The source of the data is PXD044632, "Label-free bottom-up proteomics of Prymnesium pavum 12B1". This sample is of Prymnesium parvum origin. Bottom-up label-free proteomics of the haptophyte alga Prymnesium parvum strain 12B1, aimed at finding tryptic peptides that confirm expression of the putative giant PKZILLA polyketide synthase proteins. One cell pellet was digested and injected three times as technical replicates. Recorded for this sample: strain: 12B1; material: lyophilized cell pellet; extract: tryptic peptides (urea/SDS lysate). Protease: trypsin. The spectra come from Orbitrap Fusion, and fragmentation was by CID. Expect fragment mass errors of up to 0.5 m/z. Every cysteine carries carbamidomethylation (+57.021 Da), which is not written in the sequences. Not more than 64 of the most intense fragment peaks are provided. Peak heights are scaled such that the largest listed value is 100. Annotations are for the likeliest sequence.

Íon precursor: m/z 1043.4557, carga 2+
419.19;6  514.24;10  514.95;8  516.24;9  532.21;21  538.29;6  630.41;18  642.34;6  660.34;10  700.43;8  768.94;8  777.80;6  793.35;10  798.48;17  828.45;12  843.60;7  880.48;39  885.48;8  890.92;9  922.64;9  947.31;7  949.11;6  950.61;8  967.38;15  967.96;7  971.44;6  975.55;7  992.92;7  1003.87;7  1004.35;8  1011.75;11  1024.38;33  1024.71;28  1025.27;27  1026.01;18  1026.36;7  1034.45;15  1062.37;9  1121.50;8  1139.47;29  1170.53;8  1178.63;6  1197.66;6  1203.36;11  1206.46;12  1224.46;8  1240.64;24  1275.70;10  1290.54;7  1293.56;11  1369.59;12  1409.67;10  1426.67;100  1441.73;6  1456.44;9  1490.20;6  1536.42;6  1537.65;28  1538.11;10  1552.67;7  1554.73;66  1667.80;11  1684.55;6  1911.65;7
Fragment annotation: y5+ = 516.24 | y6+ = 630.41 | y7+ = 793.35 | y8+ = 880.48 | y9+ = 967.38 | y10+ = 1024.38 | y11+ = 1139.47 | y12+ = 1240.64 | y13+ = 1369.59 | y14+ = 1426.67 | y15+ = 1554.73 | y15++ = 777.80 | y16+ = 1667.80 | y18++ = 950.61 | b4+ = 419.19 | b5+ = 532.21 | b6+ = 660.34 | b9+ = 947.31 | b10+ = 1062.37 | b12+ = 1206.46 | b13+ = 1293.56 | y11-H2O+ = 1121.50 | y14-NH3+ = 1409.67 | y15-NH3+ = 1537.65 | y15-H2O++ = 768.94 | y17-H2O++ = 890.92 | b5-H2O+ = 514.24 | b6-H2O+ = 642.34 | b7-NH3+ = 700.43 | b8-H2O+ = 828.45 | b13-H2O+ = 1275.70 | b15-H2O+ = 1552.67 | a12+ = 1178.63
Putative IDs: {"GETMIQGETDGSSYNNGGLR": "secure, 99%"}
Modified residues: none; Theoretical neutral mass: 2084.9069 Da; Mass error: -4.8 ppm; Backbone bonds with an ion: 13 of 19; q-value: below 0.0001; Protein match: GS catalytic domain-containing protein (AB1Y20_008876, A0AB34ISR6); Location: 140-159; Protein's organism: Prymnesium parvum; Neutral mass: 2084.897 Da; Order not shown by the fragments: G1-E2, T3-M4, N16-R20